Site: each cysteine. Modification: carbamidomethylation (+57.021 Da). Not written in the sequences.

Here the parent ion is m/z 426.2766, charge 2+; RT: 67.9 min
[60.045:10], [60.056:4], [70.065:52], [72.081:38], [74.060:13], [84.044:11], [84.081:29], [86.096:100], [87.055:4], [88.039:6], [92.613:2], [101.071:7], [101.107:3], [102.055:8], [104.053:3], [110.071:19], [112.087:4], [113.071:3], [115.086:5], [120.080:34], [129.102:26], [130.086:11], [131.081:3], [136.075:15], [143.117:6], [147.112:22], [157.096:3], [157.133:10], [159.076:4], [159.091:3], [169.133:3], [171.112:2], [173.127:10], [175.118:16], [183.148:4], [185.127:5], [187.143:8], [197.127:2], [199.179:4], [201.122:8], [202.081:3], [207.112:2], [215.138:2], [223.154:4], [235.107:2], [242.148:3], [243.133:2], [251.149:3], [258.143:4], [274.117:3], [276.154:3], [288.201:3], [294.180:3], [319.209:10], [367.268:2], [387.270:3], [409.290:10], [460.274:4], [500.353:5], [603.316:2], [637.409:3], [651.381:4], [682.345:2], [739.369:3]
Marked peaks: 72.08 imm V, 74.06 a1, 86.10 imm L/I, 110.07 imm H, 112.09 imm R-NH3, 175.12 y1, 187.14 a2, 197.13 b2-H2O, 215.14 b2, 288.20 y2, 319.21 y5++, 500.35 y4, 637.41 y5
Best hit: TIHVLLR
Confidence: 75%
Neutral mass: 850.539 Da

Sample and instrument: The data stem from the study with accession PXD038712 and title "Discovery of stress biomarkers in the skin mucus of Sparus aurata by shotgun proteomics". Sampled organism(s): Sparus aurata. The sample: material: skin mucus; treatment: repeated net-handling. Proteolytic enzyme: trypsin. Acquisition was done on Q Exactive.